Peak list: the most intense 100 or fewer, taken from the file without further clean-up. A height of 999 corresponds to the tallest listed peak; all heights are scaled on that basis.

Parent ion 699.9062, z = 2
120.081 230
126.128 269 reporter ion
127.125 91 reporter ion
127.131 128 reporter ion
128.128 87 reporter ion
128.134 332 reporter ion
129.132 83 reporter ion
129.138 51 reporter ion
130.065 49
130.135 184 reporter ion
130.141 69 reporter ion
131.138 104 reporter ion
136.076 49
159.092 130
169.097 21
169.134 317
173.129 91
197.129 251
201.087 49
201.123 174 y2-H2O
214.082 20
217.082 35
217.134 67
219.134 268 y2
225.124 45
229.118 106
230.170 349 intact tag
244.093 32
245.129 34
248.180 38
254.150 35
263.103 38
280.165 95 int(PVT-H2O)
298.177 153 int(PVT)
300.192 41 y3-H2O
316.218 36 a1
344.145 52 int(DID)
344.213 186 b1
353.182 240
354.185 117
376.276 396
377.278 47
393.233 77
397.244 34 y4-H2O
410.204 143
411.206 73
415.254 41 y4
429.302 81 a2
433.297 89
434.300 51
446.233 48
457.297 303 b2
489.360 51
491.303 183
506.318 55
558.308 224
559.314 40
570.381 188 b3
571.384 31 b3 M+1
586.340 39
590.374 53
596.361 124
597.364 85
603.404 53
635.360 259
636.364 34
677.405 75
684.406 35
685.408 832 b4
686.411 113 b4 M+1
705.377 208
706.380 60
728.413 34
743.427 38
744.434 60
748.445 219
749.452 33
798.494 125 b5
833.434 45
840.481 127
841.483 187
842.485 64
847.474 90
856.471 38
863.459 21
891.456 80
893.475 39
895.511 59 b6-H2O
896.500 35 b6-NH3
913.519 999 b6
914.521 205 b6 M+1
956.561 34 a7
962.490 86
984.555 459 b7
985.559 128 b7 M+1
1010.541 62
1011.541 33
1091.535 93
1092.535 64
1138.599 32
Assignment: [TMT6plex]-NLLDIDAPVTV - very high, 99%
Chemical formula: C60[13C]4H108N13[15N]O20; Monoisotopic mass: 1397.7969 Da; Error: +0.7 ppm; Explained intensity: 52%; Bonds covered: 8 of 10; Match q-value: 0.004; From protein: Protein phosphatase 3 catalytic subunit alpha (PPP3CA, Q08209); Protein positions: 77-87; Organism: Homo sapiens; Neutral mass: 1397.798 Da; Peptide ends: one end was not made by the enzyme; Order taken from the database: P8-V9, T10-V11

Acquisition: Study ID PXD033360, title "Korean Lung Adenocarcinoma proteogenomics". The sample was sourced from Homo sapiens. Sample conditions: material: lung tissue; clinical group: never-smoker lung adenocarcinoma without EGFR or ALK alteration; extract: tryptic peptides, high-pH reversed-phase fraction, global proteome; fraction: 10. Protein cleavage by trypsin. Acquisition details: instrument Q Exactive, fragmentation HCD.